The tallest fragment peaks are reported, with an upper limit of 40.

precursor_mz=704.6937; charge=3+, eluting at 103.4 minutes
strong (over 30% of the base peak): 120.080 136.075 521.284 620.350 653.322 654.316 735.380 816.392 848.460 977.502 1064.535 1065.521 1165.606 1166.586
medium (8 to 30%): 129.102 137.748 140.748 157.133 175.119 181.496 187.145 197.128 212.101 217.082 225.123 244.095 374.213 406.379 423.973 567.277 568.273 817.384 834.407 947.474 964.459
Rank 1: QLENVSYLTSELDVFQAR
Confidence in the match: confident, 99%
PTMs: none
Molecular formula: C93H146N24O32
Theoretical neutral mass: 2111.0535 Da
Matched intensity: 73%
Measured neutral mass: 2111.059 Da
Residues the ladder does not order: Q1-Y7, Q16-A17
Peak assignments: Imm-F = 120.080; Imm-Y = 136.075; y1 = 175.119; int(SE) = 217.082; b2-NH3 = 225.123; int(EN) = 244.095; y3 = 374.213; y4 = 521.284; b5-NH3 = 567.277; y5 = 620.350; b6-H2O = 653.322; b6-NH3 = 654.316; y6 = 735.380; b7-H2O = 816.392; b7-NH3 = 817.384; b7 = 834.407; y7 = 848.460; b8 = 947.474; y8 = 977.502; y9 = 1064.535

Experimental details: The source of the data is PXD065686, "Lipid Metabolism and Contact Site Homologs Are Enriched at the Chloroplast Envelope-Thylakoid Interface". Sampled organism(s): Lathyrus oleraceus. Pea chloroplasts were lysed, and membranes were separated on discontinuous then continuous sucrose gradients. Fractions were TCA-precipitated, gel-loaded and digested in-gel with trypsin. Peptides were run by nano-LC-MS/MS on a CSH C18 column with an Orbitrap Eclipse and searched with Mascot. Sample conditions: material: chloroplast membrane fraction; extract: sucrose gradient membrane fraction, in-gel tryptic digest. The proteins had been digested by trypsin. Mass spectrometer: Orbitrap Eclipse.